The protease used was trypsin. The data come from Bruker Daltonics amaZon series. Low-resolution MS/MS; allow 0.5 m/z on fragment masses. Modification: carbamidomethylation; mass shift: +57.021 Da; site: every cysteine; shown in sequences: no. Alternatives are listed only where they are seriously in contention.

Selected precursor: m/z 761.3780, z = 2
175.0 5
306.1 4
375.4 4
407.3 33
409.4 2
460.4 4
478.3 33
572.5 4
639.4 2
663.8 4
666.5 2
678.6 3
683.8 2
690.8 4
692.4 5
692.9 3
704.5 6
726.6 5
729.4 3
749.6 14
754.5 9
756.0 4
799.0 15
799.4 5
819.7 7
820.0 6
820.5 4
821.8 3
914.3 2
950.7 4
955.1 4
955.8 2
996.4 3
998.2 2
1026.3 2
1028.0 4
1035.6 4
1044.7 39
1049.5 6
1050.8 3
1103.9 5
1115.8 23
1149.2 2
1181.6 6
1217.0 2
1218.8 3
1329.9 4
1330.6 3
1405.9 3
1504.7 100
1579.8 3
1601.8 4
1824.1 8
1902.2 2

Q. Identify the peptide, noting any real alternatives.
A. MLEVVMDLLATMR, 99%

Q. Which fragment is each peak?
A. b9+ = 1044.7, y3+ = 407.3, y4+ = 478.3, b10+ = 1115.8, y7+ = 819.7, y6+ = 704.5, y9+ = 1049.5, y1+ = 175.0, y2+ = 306.1, b5+ = 572.5, b12-H2O+ = 1329.9, y4-H2O+ = 460.4, y8+ = 950.7, y11++ = 639.4

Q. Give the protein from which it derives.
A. AprA (aprA, A6YCU1), residues 558 to 570.